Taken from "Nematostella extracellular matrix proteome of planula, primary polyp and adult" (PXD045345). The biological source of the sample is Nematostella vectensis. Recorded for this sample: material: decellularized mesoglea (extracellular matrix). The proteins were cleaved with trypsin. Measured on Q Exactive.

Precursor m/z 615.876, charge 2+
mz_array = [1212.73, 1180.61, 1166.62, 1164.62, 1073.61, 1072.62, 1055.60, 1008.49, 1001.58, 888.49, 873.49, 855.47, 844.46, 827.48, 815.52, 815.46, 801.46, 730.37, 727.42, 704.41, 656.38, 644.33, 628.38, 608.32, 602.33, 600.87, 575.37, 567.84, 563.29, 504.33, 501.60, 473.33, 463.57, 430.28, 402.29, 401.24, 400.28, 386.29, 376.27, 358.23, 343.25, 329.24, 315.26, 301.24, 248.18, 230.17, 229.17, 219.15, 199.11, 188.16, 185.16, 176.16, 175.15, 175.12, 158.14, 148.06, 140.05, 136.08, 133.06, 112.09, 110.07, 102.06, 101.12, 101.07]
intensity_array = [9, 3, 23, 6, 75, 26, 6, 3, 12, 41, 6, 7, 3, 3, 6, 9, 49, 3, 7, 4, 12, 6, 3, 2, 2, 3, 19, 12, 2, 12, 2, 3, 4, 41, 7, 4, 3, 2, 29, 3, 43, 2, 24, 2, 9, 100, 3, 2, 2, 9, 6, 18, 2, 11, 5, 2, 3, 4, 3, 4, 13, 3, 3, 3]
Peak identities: [(376.27, "y(1)"), (504.33, "y(2)"), (575.37, "y(3)"), (704.41, "y(4)"), (801.46, "y(5)"), (401.24, "y(5)(2+)"), (888.49, "y(6)"), (343.25, "b(1)"), (430.28, "b(2)"), (656.38, "b(4)"), (727.42, "b(5)"), (855.47, "b(6)"), (315.26, "a(1)"), (402.29, "a(2)"), (628.38, "a(4)"), (827.48, "a(6)"), (101.07, "Q immonium"), (102.06, "E immonium"), (230.17, "whole tag")]
Best match: [TMT6plex]-LSPEAQK[TMT6plex]
ID confidence: 99%
Modified residues: a TMT 6/10/11-plex tag on the N-terminus and a TMT 6/10/11-plex tag on K7
Elemental formula: C49[13C]8H97N11[15N]2O16
Intensity explained: 55%
Bond coverage: 6 of 6
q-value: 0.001
Organism: Nematostella vectensis
Measured neutral mass: 1229.737 Da